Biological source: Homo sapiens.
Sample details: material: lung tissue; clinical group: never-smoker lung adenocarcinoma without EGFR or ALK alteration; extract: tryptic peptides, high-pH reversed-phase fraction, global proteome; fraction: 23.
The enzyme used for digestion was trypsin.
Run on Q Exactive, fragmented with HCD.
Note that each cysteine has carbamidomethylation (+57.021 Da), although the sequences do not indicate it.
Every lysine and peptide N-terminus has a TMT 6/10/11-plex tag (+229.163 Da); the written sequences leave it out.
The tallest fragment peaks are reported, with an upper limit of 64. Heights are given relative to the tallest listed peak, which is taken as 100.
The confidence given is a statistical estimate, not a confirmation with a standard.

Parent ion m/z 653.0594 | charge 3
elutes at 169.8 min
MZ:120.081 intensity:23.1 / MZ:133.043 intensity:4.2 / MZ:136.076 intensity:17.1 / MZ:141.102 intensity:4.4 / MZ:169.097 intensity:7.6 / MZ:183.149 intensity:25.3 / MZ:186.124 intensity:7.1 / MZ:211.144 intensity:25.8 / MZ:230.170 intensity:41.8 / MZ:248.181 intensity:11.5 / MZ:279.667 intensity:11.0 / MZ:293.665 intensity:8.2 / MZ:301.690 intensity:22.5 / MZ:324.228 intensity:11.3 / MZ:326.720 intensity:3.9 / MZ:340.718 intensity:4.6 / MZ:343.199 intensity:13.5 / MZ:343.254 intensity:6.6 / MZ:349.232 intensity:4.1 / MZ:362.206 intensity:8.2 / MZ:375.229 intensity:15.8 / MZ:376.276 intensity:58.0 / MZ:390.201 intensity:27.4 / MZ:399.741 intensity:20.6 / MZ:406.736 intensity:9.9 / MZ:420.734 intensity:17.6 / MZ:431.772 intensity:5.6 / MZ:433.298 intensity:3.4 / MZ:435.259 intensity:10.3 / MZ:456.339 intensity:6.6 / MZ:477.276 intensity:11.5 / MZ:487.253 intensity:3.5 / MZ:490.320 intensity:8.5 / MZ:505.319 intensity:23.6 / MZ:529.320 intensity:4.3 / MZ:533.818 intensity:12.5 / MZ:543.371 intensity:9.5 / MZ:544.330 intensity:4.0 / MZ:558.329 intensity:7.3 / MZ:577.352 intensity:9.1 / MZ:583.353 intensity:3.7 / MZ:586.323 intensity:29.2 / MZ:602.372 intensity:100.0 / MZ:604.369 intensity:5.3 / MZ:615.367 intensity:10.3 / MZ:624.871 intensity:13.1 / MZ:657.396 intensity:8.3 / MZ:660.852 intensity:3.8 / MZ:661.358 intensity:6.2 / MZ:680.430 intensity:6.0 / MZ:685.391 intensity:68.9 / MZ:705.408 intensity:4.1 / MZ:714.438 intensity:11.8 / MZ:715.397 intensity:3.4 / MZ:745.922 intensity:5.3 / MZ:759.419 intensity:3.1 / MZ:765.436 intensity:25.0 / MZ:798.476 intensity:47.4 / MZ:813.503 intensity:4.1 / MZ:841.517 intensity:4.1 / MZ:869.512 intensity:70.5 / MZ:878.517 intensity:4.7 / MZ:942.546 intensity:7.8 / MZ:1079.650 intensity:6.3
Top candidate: CPVVLAPLLYPEK (confident)
Chemical formula: C87[13C]8H155N17[15N]2O22S; Precursor error: +2.0 ppm; Intensity explained: 66%; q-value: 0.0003; Source protein: CCR4-NOT transcription complex subunit 1 (CNOT1, A5YKK6); Residues whose order the peaks leave open: P7-L8
Assignments: 133.043 [Imm-C(cam)], 136.076 [Imm-Y], 141.102 [internal-AP-28], 169.097 [internal-AP], 183.149 [internal-PL-28], 211.144 [internal-PL], 230.170 [whole tag], 301.690 [y(3)^2], 324.228 [internal-PLL], 362.206 [a(1)], 376.276 [y(1)], 390.201 [b(1)], 487.253 [b(2)], 505.319 [y(2)], 558.329 [a(3)], 586.323 [b(3)], 602.372 [y(3)], 657.396 [a(4)], 685.391 [b(4)], 765.436 [y(4)], 798.476 [b(5)], 841.517 [a(6)], 869.512 [b(6)], 878.517 [y(5)], 1079.650 [b(8)]